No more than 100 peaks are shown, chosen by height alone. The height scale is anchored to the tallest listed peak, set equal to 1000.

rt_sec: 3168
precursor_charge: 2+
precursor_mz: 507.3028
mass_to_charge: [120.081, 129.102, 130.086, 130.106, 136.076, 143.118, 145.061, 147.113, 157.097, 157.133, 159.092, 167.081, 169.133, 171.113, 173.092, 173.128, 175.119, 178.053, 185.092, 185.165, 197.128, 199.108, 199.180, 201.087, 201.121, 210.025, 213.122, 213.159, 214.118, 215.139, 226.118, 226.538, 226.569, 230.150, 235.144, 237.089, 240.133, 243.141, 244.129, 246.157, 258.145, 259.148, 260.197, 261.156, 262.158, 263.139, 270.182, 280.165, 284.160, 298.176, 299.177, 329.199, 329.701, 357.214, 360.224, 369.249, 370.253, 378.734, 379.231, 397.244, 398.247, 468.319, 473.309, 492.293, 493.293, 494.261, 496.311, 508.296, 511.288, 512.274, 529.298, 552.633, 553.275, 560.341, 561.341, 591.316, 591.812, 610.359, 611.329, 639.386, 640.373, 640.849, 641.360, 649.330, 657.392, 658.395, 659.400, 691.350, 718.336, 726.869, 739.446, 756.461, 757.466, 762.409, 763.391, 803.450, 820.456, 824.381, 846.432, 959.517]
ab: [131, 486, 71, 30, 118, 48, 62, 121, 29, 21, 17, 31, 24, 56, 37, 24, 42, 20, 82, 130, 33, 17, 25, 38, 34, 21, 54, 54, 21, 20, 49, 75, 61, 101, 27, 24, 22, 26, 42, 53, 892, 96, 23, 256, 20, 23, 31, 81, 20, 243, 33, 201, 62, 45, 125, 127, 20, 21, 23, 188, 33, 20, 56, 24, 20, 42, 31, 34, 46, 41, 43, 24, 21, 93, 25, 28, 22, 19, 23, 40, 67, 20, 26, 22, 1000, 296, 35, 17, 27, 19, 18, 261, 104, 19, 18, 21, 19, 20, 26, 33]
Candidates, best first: {"SGIVPSLVNK": "firm"}
Formula: C45H80N12O14 | Calculated monoisotopic mass: 1012.5917 Da | Precursor mass error: -0.6 ppm | Explained intensity: 77% | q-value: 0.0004 | Protein: Nucleoside-diphosphate sugar epimerase (Ferpe_1332, H9UD16) | Species: Fervidobacterium pennivorans | Residues whose order the peaks leave open: S1-G2
Marked peaks: 147.113 -> y1; 261.156 -> y2; 360.224 -> y3; 473.309 -> y4; 560.341 -> y5; 657.392 -> y6; 329.199 -> y6²⁺; 756.461 -> y7; 378.734 -> y7²⁺; 145.061 -> b2; 258.145 -> b3; 357.214 -> b4; 129.102 -> y1-H2O; 130.086 -> y1-NH3; 244.129 -> y2-NH3; 639.386 -> y6-H2O; 640.373 -> y6-NH3; 240.133 -> b3-H2O; 230.150 -> a3; 143.118 -> int. GI-CO; 157.097 -> int. PS-CO; 167.081 -> int. PS-H2O; 169.133 -> int. VP-CO; 171.113 -> int. GI; 173.128 -> int. SL-CO; 185.092 -> int. PS; 185.165 -> int. IV-CO; 197.128 -> int. VP; 201.121 -> int. SL; 213.159 -> int. IV; 214.118 -> int. VN; 270.182 -> int. GIV; 280.165 -> int. PSL-H2O; 284.160 -> int. VPS; 298.176 -> int. PSL; 397.244 -> int. IVPS; 511.288 -> int. PSLVN; 130.106 -> y1-H2O 13C; 259.148 -> b3 13C; 262.158 -> y2 13C; 299.177 -> int. PSL 13C; 329.701 -> y6²⁺ 13C; 398.247 -> int. IVPS 13C; 561.341 -> y5 13C; 658.395 -> y6 13C; 659.400 -> y6 13C2; 757.466 -> y7 13C

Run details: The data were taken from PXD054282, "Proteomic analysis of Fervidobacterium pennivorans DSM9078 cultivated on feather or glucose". The sample is from Fervidobacterium pennivorans DSM 9078. Experimental condition: strain: DSM 9078; genome: CP003260. The peptides come from proteins digested with trypsin. Note that the instrument was Orbitrap Exploris 480.